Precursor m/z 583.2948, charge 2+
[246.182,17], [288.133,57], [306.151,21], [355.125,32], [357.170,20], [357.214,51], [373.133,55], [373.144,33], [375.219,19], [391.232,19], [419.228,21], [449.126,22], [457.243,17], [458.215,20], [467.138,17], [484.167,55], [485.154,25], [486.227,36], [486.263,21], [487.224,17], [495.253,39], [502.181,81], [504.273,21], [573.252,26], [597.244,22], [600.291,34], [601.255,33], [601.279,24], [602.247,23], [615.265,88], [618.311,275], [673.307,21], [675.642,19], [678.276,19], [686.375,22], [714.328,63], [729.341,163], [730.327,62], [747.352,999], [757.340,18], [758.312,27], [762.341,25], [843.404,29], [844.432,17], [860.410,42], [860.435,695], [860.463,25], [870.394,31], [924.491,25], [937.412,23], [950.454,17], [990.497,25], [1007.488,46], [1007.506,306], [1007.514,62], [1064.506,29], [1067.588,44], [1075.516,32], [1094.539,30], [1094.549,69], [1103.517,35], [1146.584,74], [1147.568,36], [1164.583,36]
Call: ASFIENEEVK (99%)
Modified residues: none; Monoisotopic mass: 1164.5663 Da; Explained intensity: 68%; From protein: ABC transporter ATPase (D1632_01070, A0A3M7LET6); Protein positions: 103-112; Organism: Chryseobacterium nematophagum; Residues the ladder does not order: V9-K10
Interpreted peaks:
246.18,y2
504.27,y4
618.31,y5
747.35,y6
860.44,y7
1007.51,y8
1094.54,y9
419.23,b4
357.21,y3-H2O
486.26,y4-H2O
601.28,y5-NH3
729.34,y6-H2O
730.33,y6-NH3
843.40,y7-NH3
495.25,y8-H2O²⁺
288.13,b3-H2O
391.23,a4
355.13,internal ENE-H2O
373.13,internal ENE
502.18,internal ENEE

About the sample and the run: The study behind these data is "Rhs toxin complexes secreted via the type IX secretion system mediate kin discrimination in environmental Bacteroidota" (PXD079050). The sample was prepared from Chryseobacterium nematophagum. Sample conditions: material: culture supernatant (secreted proteins); time: overnight culture; extract: TCA precipitation. Proteins were proteolysed with trypsin. Recorded on timsTOF HT.